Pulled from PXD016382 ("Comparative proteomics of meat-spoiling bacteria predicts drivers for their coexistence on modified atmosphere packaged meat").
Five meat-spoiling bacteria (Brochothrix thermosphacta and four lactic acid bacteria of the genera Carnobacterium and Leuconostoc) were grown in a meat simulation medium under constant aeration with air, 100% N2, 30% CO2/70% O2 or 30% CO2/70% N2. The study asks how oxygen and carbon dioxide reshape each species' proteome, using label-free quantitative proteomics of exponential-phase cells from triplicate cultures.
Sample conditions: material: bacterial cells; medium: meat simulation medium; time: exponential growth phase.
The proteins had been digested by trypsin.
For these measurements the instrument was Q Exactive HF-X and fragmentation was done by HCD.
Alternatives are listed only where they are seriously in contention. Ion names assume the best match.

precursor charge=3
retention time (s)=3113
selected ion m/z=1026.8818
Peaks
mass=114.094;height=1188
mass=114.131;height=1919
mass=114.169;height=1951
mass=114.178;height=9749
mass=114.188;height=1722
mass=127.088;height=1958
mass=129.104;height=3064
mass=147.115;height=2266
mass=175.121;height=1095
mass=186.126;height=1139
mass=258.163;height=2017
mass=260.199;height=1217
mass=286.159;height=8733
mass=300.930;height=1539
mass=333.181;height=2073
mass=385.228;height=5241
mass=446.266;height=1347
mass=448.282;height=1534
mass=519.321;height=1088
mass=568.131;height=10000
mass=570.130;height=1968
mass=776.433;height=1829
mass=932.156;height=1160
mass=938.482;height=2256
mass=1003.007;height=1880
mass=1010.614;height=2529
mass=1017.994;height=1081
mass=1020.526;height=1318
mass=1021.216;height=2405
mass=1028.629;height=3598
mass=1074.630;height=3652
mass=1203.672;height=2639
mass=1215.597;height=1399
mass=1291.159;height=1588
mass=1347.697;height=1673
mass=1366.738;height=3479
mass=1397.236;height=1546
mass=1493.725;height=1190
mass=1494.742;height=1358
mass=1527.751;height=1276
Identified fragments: y1-H2O = 129.10; y1 = 147.12; int(GK) = 186.13; a2 = 258.16; y2 = 260.20; b2 = 286.16; b3 = 385.23; y4 = 448.28; y5 = 519.32; y15++ = 776.43; b16++ = 938.48; b17++ = 1003.01; y11 = 1074.63; y12 = 1203.67; b22-NH3++ = 1215.60; y24++ = 1291.16; y25++ = 1347.70; y13 = 1366.74; y26++ = 1397.24
Match: VWVIGVDRDQTEEGKYEGGNLTLASTLK [90%]
Mods: none
Chemical formula: C135H216N36O46
Calculated mass: 3077.5669 Da
Mass error: +18.4 ppm
Matched intensity: 48%
Precursor neutral mass: 3077.624 Da